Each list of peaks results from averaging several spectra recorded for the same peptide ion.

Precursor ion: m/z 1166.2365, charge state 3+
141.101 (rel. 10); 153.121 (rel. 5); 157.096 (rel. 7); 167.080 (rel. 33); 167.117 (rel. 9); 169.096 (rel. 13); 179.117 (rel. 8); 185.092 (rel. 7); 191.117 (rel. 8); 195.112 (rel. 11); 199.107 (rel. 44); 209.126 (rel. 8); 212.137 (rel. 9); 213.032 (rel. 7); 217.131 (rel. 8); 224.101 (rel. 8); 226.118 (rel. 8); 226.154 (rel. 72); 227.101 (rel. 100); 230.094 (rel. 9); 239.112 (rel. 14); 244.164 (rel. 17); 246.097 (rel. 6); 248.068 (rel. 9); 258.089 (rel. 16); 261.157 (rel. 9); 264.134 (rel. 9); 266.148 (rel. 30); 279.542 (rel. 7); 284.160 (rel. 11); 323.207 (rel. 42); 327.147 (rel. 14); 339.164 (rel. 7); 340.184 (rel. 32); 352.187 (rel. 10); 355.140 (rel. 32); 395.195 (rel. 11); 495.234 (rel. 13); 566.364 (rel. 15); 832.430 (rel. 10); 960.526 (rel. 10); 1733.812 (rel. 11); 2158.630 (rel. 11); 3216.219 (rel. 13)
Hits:
- SC(cam)DK(hex)THTC(cam)PPC(cam)PAPELLGGPSVFLFPPKPK, low
Assignments: 244.164: y2, 566.364: y5, 248.068: b2, 226.154: y2-H2O

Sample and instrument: Fragmentation technique: HCD.